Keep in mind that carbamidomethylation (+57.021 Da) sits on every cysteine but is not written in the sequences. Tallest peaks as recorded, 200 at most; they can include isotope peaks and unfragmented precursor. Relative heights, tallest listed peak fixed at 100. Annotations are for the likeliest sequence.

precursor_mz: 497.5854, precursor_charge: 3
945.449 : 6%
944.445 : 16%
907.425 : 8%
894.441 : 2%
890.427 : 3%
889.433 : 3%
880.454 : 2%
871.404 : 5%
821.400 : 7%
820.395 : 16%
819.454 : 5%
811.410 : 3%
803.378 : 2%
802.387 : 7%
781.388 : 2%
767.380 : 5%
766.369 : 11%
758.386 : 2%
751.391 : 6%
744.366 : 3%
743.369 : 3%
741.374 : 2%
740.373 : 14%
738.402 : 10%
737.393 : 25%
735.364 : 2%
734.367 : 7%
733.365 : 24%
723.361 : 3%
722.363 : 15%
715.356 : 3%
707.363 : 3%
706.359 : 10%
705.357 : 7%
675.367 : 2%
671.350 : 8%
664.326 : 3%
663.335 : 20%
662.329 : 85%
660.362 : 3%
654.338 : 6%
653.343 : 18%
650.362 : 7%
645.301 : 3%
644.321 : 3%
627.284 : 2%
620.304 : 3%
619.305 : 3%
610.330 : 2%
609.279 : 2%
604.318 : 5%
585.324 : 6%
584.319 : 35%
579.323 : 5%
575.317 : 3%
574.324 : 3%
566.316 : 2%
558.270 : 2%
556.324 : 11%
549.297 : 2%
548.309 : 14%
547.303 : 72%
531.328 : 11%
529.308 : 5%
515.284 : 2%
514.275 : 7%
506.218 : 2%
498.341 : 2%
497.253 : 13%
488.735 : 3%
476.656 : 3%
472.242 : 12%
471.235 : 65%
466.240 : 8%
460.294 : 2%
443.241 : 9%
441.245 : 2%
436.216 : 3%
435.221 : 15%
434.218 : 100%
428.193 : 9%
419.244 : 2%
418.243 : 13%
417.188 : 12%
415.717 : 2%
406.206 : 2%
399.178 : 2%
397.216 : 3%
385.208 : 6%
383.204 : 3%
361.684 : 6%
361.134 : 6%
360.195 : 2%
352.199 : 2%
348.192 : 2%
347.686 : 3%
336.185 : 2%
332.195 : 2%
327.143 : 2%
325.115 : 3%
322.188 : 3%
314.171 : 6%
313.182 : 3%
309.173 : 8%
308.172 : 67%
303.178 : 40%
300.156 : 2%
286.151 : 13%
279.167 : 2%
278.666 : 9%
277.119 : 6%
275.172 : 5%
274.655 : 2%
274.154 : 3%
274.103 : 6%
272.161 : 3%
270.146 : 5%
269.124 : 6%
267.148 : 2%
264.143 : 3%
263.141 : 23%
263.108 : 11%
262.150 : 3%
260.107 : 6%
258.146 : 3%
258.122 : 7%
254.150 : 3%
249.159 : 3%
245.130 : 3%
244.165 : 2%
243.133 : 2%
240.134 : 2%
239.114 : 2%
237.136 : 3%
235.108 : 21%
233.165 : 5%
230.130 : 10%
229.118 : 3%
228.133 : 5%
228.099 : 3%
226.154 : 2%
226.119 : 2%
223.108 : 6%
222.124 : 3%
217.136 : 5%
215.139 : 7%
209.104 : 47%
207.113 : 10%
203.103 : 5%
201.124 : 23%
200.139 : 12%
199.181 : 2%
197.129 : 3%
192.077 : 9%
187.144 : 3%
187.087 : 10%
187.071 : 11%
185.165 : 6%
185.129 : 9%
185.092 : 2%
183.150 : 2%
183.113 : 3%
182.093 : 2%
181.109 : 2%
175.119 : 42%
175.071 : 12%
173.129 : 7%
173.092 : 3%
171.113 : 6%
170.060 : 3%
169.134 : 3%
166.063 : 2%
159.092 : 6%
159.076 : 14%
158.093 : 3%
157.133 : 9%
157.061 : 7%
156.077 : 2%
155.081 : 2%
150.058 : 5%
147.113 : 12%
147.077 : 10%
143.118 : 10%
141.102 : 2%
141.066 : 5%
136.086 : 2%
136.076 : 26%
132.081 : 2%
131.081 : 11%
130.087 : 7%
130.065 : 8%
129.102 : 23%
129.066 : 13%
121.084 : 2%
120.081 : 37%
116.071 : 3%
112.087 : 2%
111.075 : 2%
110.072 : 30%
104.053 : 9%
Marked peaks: 175.12 (y1+ +R), 303.18 (y2+ +Q), 434.22 (y3+ +M), 547.30 (y4+ +L), 274.15 (y4++), 662.33 (y5+ +D), 733.37 (y6+ +A), 820.40 (y7+ +S), 907.43 (y8+ +S), 209.10 (b2+ +AH), 308.17 (b3+ +V), 471.24 (b4+ +Y), 584.32 (b5+ +I), 671.35 (b6+ +S), 758.39 (b7+ +S), 944.45 (b9+ +AD), 158.09 (y1-NH3+), 286.15 (y2-NH3+), 417.19 (y3-NH3+), 644.32 (y5-H2O+), 645.30 (y5-NH3+), 715.36 (y6-H2O+), 802.39 (y7-H2O+), 803.38 (y7-NH3+), 653.34 (b6-H2O+), 740.37 (b7-H2O+), 811.41 (b8-H2O+), 406.21 (b8-H2O++), 181.11 (a2+), 443.24 (a4+), 556.32 (a5+), 131.08 (internal SA-CO), 141.07 (internal SA-H2O), 147.08 (internal SS-CO), 157.06 (internal SS-H2O), 159.08 (internal SA), 173.13 (internal IS-CO), 175.07 (internal SS), 183.11 (internal IS-H2O), 187.07 (internal AD), 201.12 (internal IS), 217.14 (internal LM-CO), 229.12 (internal DL), 237.14 (internal HV), 245.13 (internal LM), 260.11 (internal MQ), 263.14 (internal VY), 274.10 (internal SAD), 300.16 (internal ADL), 361.13 (internal SSAD), 104.05 (imm. M), 110.07 (imm. H), 112.09 (imm. R-NH3), 136.08 (imm. Y), 111.08 (imm. H isotope), 264.14 (internal VY isotope), 274.66 (y4++ isotope), 309.17 (b3+ isotope), 435.22 (y3+ isotope), 472.24 (b4+ isotope), 548.31 (y4+ isotope), 585.32 (b5+ isotope), 663.34 (y5+ isotope), 734.37 (y6+ isotope), 741.37 (b7-H2O+ isotope), 821.40 (y7+ isotope), 945.45 (b9+ isotope)
Best hit: AHVYISSADLMQR [firm]
Modified residues: none
Chemical formula: C64H103N19O20S
Monoisotopic mass: 1489.7347 Da
Neutral mass: 1489.734 Da
Order not shown by the fragments: A1-H2

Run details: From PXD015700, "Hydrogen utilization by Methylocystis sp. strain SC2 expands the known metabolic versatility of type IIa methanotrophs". Material from Methylocystis hydrogenophila was analysed. Experimental condition: strain: SC2; material: cells. The proteins underwent trypsin digestion. Instrument used: Q Exactive.